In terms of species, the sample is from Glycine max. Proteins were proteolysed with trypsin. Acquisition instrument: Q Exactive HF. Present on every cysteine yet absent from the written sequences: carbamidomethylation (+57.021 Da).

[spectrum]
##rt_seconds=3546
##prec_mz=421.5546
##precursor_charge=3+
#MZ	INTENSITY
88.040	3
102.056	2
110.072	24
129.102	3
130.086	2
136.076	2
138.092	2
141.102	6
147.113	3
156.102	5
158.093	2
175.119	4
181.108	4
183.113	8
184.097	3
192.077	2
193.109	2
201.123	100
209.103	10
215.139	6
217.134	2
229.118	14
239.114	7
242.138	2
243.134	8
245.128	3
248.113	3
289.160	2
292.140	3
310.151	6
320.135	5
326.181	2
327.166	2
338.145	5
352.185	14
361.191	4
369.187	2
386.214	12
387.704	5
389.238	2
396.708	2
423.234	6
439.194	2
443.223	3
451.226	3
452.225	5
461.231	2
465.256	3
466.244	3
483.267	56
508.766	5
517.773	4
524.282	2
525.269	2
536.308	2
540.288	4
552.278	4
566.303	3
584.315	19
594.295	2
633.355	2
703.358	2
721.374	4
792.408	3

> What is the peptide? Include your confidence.
DLLEAHTPPGGR
Conf.: 99%

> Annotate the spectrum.
a1 88.040, imm(E) 102.056, imm(H) 110.072, y1-NH3 158.093, y1 175.119, internal AH-CO 181.108, a2 201.123, internal AH 209.103, internal LE-CO 215.139, b2 229.118, internal HT 239.114, y5++ 242.138, internal LE 243.134, y3 289.160, internal AHT-H2O 292.140, internal AHT 310.151, internal EAH-H2O 320.135, internal EAH 338.145, y7-H2O++ 352.185, y7++ 361.191, y4-NH3 369.187, y4 386.214, y8-H2O++ 387.704, y8++ 396.708, internal EAHT 439.194, internal LEAH 451.226, y9-H2O++ 452.225, y9++ 461.231, y5-NH3 466.244, y5 483.267, y10-H2O++ 508.766, y10++ 517.773, y6-H2O 566.303, y6 584.315, y7-H2O 703.358, y7 721.374, y8 792.408

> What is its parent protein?
Photosystem I P700 chlorophyll a apoprotein A2 (psaB, Q2PMU2), residues 303 to 314 (shared; other genes: 1).

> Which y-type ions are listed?
y1, y3, y4, y5, y6, y7, y8, y9 and y10.

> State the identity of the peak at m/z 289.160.
Ion y3 is the peak at m/z 289.160: the last 3 residues (GGR), charge 1+.